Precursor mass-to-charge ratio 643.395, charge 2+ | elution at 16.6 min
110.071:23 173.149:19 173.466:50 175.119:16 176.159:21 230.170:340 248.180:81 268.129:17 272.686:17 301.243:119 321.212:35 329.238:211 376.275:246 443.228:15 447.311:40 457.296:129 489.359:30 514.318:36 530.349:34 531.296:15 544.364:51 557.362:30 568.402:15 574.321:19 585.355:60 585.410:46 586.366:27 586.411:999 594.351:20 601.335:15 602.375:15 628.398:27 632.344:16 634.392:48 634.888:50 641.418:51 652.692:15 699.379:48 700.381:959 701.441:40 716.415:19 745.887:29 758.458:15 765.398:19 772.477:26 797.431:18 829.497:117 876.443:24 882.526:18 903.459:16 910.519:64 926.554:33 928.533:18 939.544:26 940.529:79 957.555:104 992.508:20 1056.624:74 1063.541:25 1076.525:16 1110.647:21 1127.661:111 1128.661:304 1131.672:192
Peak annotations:
- y1 +K(tmt), 376.275
- y2 +L, 489.359
- y3 +P, 586.411
- y4 +D, 701.441
- y5 +A, 772.477
- y6 +G, 829.497
- y7 +Q, 957.555
- b1 +(tmt)-V, 329.238
- b2 +Q, 457.296
- b3 +G, 514.318
- b4 +A, 585.355
- b5 +D, 700.381
- b6 +P, 797.431
- b7 +L, 910.519
- y3-18, 568.402
- y7-18, 939.544
- y7-17, 940.529
- a1, 301.243
- a4, 557.362
- a7, 882.526
- precursor-18^2, 634.392
- precursor-17^2, 634.888
- whole tag, 230.170
Rank 1: (tmt)-VQGADPLK(tmt), 99%
Modifications: a TMT 6/10/11-plex tag on the N-terminus and a TMT 6/10/11-plex tag on K8; Monoisotopic mass: 1284.7807 Da; Explained intensity: 69%; Taxon: Chaetomium thermophilum

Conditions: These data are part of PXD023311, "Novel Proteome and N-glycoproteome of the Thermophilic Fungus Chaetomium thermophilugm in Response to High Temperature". Sample: Thermochaetoides thermophila. Recorded for this sample: strain: CGMCC 3.17990; material: mycelium; medium: CCM medium; time: 3 days growth; temperature: 30, 50 and 55 °C mixed in one TMT set; fraction: 3. Peptides were generated by digestion with trypsin. Acquisition: HCD on Q Exactive Plus.